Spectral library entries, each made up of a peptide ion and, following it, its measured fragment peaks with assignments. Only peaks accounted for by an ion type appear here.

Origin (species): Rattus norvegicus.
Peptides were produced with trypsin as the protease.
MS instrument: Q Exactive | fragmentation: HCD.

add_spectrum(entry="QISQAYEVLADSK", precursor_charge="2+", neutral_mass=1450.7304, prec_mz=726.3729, x=[147.112, 214.155, 216.097, 224.139, 225.123, 234.144, 242.149, 287.135, 293.111, 311.172, 312.152, 349.170, 420.209, 440.213, 511.252, 533.292, 632.361, 717.366, 717.868, 761.406, 802.376, 901.443, 924.465, 995.503, 1210.596], abundance=[208, 1000, 394, 172, 140, 575, 235, 135, 164, 207, 169, 278, 401, 182, 296, 580, 317, 371, 391, 281, 188, 165, 551, 547, 654], ion=["y1", "a2", "internal SQ", "b2-18", "b2-17", "y2", "b2", "internal SQA", "internal YE", "b3-18", "b3-17", "y3", "y4", "b4-17", "b5-17", "y5", "y6", "precursor-18^2+", "precursor-18^2+ isotope", "y7", "b7-18", "b8-18", "y8", "y9", "y11"])
How sure: confident

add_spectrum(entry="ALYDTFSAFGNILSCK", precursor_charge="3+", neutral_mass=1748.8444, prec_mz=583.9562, x=[147.113, 157.134, 185.128, 250.122, 279.098, 285.155, 319.142, 337.154, 362.135, 380.146, 450.239, 563.321, 677.361, 734.385, 881.449, 952.493, 1039.529], abundance=[194, 577, 233, 164, 176, 158, 149, 575, 254, 143, 475, 151, 174, 1000, 546, 165, 177], ion=["y1", "a2", "b2", "y2", "internal YD", "internal GNI", "y3-18", "y3", "internal YDT-18", "internal YDT", "y4", "y5", "y6", "y7", "y8", "y9", "y10"])
How sure: confident

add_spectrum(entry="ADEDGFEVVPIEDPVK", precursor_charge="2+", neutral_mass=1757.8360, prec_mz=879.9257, x=[147.113, 169.134, 183.149, 187.071, 197.128, 205.097, 211.143, 227.066, 245.077, 320.125, 340.186, 343.234, 360.104, 449.167, 455.214, 458.261, 488.166, 587.305, 651.340, 797.440, 896.509, 995.578, 1124.623], abundance=[83, 58, 80, 125, 63, 72, 54, 56, 111, 55, 57, 470, 58, 75, 266, 165, 56, 119, 65, 1000, 426, 239, 230], ion=["y1", "internal VP-28", "internal PI-28", "b2", "internal VP", "internal GF", "internal PI", "internal DE-18", "internal DE", "internal DGF", "internal PIE", "y3", "internal DED", "internal EDGF", "internal PIED", "y4", "b5", "y5", "internal PIEDPV", "y7", "y8", "y9", "y10"])
How sure: confident

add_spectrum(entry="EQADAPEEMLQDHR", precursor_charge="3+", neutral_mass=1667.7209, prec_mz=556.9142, x=[169.097, 175.119, 199.107, 227.102, 240.097, 258.108, 311.135, 312.177, 356.144, 426.162, 555.262, 577.766, 613.282, 613.782, 668.347, 799.385, 928.427, 1057.470, 1154.533], abundance=[168, 440, 292, 292, 699, 159, 163, 1000, 310, 152, 328, 758, 171, 176, 412, 358, 385, 304, 192], ion=["internal AP", "y1", "internal PE-28", "internal PE", "b2-18", "b2", "b3-18", "y2", "internal PEE", "b4-18", "y4", "y9^2+", "y10^2+", "y10^2+ isotope", "y5", "y6", "y7", "y8", "y9"])
How sure: confident

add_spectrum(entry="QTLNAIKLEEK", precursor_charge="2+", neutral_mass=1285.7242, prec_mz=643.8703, x=[147.112, 212.102, 215.138, 228.134, 230.113, 258.145, 276.153, 299.171, 325.186, 387.188, 440.214, 510.264, 511.252, 518.282, 634.866, 635.362, 646.378, 759.456, 830.503, 927.511, 944.542, 1057.622], abundance=[364, 250, 270, 224, 256, 445, 325, 225, 187, 181, 236, 198, 498, 428, 564, 1000, 434, 237, 283, 175, 519, 248], ion=["y1", "b2-18", "internal TL", "internal LN", "b2", "y2-18", "y2", "internal LNA", "b3-18", "y3-18", "b4-17", "b5-18", "b5-17", "y4", "precursor-18^2+", "precursor-17^2+", "y5", "y6", "y7", "y8-17", "y8", "y9"])
How sure: confident

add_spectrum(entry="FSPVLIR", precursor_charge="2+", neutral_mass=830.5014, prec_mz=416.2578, x=[158.092, 169.133, 175.119, 185.165, 197.128, 207.112, 213.159, 235.107, 271.176, 288.203, 299.207, 310.211, 384.260, 401.287, 500.353, 580.377, 597.408, 684.436], abundance=[45, 300, 324, 902, 172, 370, 607, 52, 40, 110, 372, 104, 44, 663, 357, 45, 1000, 111], ion=["y1-17", "internal PV-28", "y1", "internal VL-28", "internal PV", "a2", "internal VL", "b2", "y2-17", "y2", "y5^2+", "internal PVL", "y3-17", "y3", "y4", "y5-17", "y5", "y6"])
How sure: confident